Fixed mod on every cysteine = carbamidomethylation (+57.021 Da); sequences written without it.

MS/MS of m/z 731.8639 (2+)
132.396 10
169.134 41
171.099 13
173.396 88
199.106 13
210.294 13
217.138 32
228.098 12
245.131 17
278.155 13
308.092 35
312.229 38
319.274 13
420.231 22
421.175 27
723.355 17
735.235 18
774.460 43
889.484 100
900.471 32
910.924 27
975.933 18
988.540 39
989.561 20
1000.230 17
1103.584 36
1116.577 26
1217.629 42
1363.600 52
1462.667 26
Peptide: SSANDVDLQLAAMK [secure]
Elemental formula: C60H103N17O23S; Calculated monoisotopic mass: 1461.7133 Da; Mass error: -0.1 ppm; Cleavages seen: 6 of 13; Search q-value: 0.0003; Protein: PspA-associated domain-containing protein (FEAC_03820, A0A0D8FYD5); Location: 216-229; Species: Ferrimicrobium acidiphilum; Stretches of unproven order: S1-A3, D5-V6, L8-L10, M13-K14
What each peak is:
- 228.098: b3-H2O
- 278.155: y2
- 420.231: y4
- 723.355: parent-NH3++
- 774.460: y7
- 889.484: y8
- 1103.584: y10
- 1217.629: y11

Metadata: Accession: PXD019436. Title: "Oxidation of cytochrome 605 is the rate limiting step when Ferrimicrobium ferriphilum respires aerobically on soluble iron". Organism(s): Ferrimicrobium acidiphilum DSM 19497. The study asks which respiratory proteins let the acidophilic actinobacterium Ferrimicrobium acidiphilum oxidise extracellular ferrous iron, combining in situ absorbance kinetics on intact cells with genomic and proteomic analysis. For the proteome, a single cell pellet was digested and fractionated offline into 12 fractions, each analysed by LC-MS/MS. Sample conditions: run type: fraction series; strain: DSM 19497; material: cells; fraction: basic reverse phase fraction 07. The protease here was trypsin. MS/MS on Orbitrap Fusion, fragmentation by HCD.